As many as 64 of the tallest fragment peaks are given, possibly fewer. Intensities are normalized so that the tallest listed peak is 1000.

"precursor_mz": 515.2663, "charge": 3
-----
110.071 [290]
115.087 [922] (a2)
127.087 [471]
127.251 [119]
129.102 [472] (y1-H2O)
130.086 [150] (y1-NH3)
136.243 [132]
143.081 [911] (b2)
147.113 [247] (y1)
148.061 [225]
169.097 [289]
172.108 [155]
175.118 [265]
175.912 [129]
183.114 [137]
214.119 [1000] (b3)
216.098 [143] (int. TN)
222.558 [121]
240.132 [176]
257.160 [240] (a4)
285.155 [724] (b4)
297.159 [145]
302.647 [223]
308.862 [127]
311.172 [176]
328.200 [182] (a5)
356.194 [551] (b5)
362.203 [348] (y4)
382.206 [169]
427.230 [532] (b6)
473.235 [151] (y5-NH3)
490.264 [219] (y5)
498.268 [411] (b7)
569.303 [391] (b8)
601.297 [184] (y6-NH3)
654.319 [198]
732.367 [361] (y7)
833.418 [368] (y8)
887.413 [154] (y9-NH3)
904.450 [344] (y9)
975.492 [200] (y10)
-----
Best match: AAAAAAAAAATNQQGSAK (0.99)
PTMs: none
Molecular formula: C62H106N22O24
Calculated mass: 1542.7750 Da
Cleavages seen: 13 of 17
Source protein: F-box-like/WD repeat-containing protein TBL1XR1 (Tbl1xr1, Q8BHJ5)
Measured neutral mass: 1542.777 Da
Termini: one end was not made by the enzyme
Residues whose order the peaks leave open: N12-Q13, G15-A17

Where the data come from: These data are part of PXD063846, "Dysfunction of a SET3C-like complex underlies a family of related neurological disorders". Species sampled: Mus musculus. The digest was prepared with trypsin. Precursors were fragmented using HCD.